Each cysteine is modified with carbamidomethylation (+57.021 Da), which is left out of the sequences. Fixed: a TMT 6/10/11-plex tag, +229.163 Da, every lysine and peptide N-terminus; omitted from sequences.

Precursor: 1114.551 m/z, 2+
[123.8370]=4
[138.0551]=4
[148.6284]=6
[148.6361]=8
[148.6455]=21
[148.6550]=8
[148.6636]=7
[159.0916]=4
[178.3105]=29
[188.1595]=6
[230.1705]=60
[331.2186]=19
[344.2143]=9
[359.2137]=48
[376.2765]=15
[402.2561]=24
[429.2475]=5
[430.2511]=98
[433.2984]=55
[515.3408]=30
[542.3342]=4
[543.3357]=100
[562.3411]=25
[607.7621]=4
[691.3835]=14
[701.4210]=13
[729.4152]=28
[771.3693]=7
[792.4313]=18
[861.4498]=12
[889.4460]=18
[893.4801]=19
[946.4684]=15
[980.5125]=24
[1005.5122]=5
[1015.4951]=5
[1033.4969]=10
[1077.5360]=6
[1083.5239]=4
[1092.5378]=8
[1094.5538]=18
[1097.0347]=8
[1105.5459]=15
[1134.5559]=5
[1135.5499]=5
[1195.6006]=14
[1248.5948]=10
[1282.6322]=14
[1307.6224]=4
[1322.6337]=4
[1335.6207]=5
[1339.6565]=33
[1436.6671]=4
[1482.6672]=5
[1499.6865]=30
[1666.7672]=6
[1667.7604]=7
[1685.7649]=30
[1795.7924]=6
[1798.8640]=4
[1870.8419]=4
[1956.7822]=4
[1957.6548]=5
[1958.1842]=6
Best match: EAIWCGSTNSTTEEGK (0.99)
Calculated monoisotopic mass: 2227.0833 Da
Bond coverage: 15 of 15
Ion assignments:
[123.8370]=4 ?
[138.0551]=4 ?
[148.6284]=6 ?
[148.6361]=8 ?
[148.6455]=21 ?
[148.6550]=8 ?
[148.6636]=7 ?
[159.0916]=4 imm. W
[178.3105]=29 ?
[188.1595]=6 ?
[230.1705]=60 tag ion
[331.2186]=19 a1
[344.2143]=9 ?
[359.2137]=48 b1
[376.2765]=15 y1
[402.2561]=24 a2
[429.2475]=5 ?
[430.2511]=98 b2
[433.2984]=55 y2
[515.3408]=30 a3
[542.3342]=4 ?
[543.3357]=100 b3
[562.3411]=25 y3
[607.7621]=4 ?
[691.3835]=14 y4
[701.4210]=13 a4
[729.4152]=28 b4
[771.3693]=7 ?
[792.4313]=18 y5
[861.4498]=12 a5
[889.4460]=18 b5
[893.4801]=19 y6
[946.4684]=15 b6
[980.5125]=24 y7
[1005.5122]=5 ?
[1015.4951]=5 b7-H2O
[1033.4969]=10 b7
[1077.5360]=6 y8-NH3
[1083.5239]=4 ?
[1092.5378]=8 ?
[1094.5538]=18 y8
[1097.0347]=8 ?
[1105.5459]=15 precursor-H2O++
[1134.5559]=5 b8
[1135.5499]=5 b8 13C
[1195.6006]=14 y9
[1248.5948]=10 b9
[1282.6322]=14 y10
[1307.6224]=4 a10
[1322.6337]=4 y11-NH3
[1335.6207]=5 b10
[1339.6565]=33 y11
[1436.6671]=4 b11
[1482.6672]=5 y12-NH3
[1499.6865]=30 y12
[1666.7672]=6 b13
[1667.7604]=7 y13-H2O
[1685.7649]=30 y13
[1795.7924]=6 b14
[1798.8640]=4 y14
[1870.8419]=4 ?
[1956.7822]=4 ?
[1957.6548]=5 ?
[1958.1842]=6 ?

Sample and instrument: The material is from Arabidopsis thaliana. The proteins were cleaved with trypsin. For these measurements the instrument was Orbitrap Fusion Lumos and fragmentation was done by HCD.